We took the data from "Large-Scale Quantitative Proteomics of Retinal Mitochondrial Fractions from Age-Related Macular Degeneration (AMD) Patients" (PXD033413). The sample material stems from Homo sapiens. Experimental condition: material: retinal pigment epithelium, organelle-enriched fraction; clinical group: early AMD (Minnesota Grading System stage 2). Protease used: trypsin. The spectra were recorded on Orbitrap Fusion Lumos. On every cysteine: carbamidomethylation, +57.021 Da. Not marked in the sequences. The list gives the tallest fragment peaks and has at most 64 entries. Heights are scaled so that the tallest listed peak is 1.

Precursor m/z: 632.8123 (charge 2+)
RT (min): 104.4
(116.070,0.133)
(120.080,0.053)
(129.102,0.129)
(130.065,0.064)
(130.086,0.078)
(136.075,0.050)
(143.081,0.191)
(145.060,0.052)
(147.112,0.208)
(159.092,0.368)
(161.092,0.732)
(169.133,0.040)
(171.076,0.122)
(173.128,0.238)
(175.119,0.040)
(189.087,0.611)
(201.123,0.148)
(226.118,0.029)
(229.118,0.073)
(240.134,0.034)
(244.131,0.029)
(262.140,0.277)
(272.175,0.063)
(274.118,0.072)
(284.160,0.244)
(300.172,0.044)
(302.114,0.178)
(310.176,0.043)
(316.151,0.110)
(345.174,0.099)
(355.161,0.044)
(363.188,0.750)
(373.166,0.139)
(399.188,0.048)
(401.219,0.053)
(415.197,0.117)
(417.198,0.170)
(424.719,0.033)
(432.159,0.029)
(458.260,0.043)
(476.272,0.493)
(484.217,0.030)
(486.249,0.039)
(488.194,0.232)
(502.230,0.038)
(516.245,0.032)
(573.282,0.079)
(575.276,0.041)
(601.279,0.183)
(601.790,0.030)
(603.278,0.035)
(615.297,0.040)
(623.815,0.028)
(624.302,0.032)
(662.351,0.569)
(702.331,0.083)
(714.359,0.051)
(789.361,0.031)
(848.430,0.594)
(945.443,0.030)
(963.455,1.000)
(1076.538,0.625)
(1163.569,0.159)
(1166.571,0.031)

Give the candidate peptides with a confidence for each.
TSLDWWITDK, confident

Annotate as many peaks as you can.
147.11 is y1+, 262.14 is y2+, 363.19 is y3+, 476.27 is y4+, 662.35 is y5+, 848.43 is y6+, 424.72 is y6++, 963.46 is y7+, 1076.54 is y8+, 1163.57 is y9+, 189.09 is b2+, 417.20 is b4+, 603.28 is b5+, 789.36 is b6+, 129.10 is y1-H2O+, 130.09 is y1-NH3+, 244.13 is y2-H2O+, 345.17 is y3-H2O+, 458.26 is y4-H2O+, 945.44 is y7-H2O+, 573.28 is y9-H2O++, 171.08 is b2-H2O+, 284.16 is b3-H2O+, 399.19 is b4-H2O+, 161.09 is a2+, 623.82 is parent-H2O++, 624.30 is parent-NH3++, 173.13 is int(SL-CO), 201.12 is int(SL), 229.12 is int(LD), 272.18 is int(WI-CO), 274.12 is int(DW-CO), 300.17 is int(WI), 302.11 is int(DW), 316.15 is int(SLD), 373.17 is int(WW), 401.22 is int(WIT), 415.20 is int(LDW), 486.25 is int(WWI), 488.19 is int(DWW), 502.23 is int(SLDW), 516.25 is int(WITD), 601.28 is int(LDWW), 159.09 is imm(W)

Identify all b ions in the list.
b2, b4, b5 and b6.

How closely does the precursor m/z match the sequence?
Error -2.8 ppm vs. calculated m/z 632.8141.

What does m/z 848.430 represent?
m/z 848.430 represents y6+, namely the last 6 residues (WWITDK), charge 1+.